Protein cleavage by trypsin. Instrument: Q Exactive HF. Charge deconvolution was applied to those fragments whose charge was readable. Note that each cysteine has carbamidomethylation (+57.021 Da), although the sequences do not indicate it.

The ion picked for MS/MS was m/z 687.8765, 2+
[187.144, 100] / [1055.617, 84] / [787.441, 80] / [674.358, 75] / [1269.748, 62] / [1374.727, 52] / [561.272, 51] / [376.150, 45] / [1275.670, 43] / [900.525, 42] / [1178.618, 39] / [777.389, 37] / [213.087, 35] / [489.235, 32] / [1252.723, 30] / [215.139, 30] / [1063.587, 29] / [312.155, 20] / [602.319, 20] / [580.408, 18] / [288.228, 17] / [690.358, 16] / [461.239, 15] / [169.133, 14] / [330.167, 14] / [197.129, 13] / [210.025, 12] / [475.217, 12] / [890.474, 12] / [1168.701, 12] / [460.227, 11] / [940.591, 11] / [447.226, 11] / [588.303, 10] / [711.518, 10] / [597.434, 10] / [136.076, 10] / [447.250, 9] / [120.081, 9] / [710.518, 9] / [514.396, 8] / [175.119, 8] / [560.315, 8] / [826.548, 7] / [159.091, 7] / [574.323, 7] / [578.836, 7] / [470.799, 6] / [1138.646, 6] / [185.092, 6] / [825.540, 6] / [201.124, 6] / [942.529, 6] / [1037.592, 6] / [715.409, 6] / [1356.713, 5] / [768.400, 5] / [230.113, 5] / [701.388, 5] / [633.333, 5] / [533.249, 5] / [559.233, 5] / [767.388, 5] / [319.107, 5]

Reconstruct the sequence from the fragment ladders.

Neutral precursor mass: 1373.738 Da, from m/z 687.8765 at charge 2+.

y fragments, read from the C-terminus, starting with one water and one proton (19.018):
y1 175.119: +156.101 = R
y(n) 460.227: +285.108 = a stretch that the mass alone does not identify
y(n) 561.272: +101.045 = T
y(n) 674.358: +113.086 = L/I
y(n) 787.441: +113.083 = L/I
y(n) 900.525: +113.084 = L/I
y(n) 1063.587: +163.062 = Y
y(n) 1178.618: +115.031 = D
y(n) 1275.670: +97.052 = P
From the end of the y ladder to the whole peptide (MH+): 99.08 = V

b ladder (N-terminus first), start = proton (1.007):
b2 197.129: +196.122 = possibly P + V
b3 312.155: +115.026 = D
b4 475.217: +163.062 = Y
b5 588.303: +113.086 = L/I
b6 701.388: +113.085 = L/I

The steps fix VPDYLLLT[gap 285.108]R, where a mass stands for residues that they leave open. L = Leu or Ile.

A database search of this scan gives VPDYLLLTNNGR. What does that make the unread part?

The gap of 285.108 is NNG, calculated 285.107.
The peptide's calculated mass is 1373.730 Da.

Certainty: 0.90
Annotated peaks:
- 175.119: y1
- 460.227: y4
- 561.272: y5
- 674.358: y6
- 787.441: y7
- 900.525: y8
- 1063.587: y9
- 1178.618: y10
- 1275.670: y11
- 197.129: b2
- 312.155: b3
- 475.217: b4
- 588.303: b5
- 701.388: b6
- 169.133: a2
- 447.226: a4
- 376.150: int(PDY)
- 489.235: int(PDYL)
- 602.319: int(PDYLL)
- 136.076: Imm-Y